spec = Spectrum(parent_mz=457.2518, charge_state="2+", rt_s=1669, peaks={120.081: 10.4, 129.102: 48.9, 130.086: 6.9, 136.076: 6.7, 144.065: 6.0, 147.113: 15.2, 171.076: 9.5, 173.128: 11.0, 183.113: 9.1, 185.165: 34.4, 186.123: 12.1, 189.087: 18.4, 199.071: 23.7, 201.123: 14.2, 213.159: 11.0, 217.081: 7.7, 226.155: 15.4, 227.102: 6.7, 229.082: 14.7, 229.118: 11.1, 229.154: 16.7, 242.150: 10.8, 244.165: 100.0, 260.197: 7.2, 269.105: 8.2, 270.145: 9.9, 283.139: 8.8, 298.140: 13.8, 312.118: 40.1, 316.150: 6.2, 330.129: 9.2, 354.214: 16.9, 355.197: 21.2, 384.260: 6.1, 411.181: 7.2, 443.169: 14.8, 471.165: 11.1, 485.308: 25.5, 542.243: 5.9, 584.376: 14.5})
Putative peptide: [Acetyl]-ADTVIQPK
Estimated confidence: confident, 99%
PTMs: acetylation on the N-terminus
Elemental formula: C40H68N10O14
Calculated mass: 912.4916 Da
Precursor error: -2.8 ppm
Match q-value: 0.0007
Protein match: Glucose-6-phosphate 1-dehydrogenase (AA0117_g3988, A0A4Q4NLE2)
Location: 2-9
Precursor neutral mass: 912.489 Da
Fragment ions: {"y1-H2O": 129.102, "y1-NH3": 130.086, "y1": 147.113, "y2-H2O": 226.155, "b2": 229.082, "y2": 244.165, "DTV-H2O internal": 298.140, "b3-H2O": 312.118, "DTV internal": 316.150, "b3": 330.129, "y3-H2O": 354.214, "y3-NH3": 355.197, "y4": 485.308, "y5": 584.376}

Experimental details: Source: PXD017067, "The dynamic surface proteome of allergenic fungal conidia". Experimental condition: organism: Alternaria alternata; material: resting conidia. Digest: trypsin. For these measurements the instrument was Q Exactive.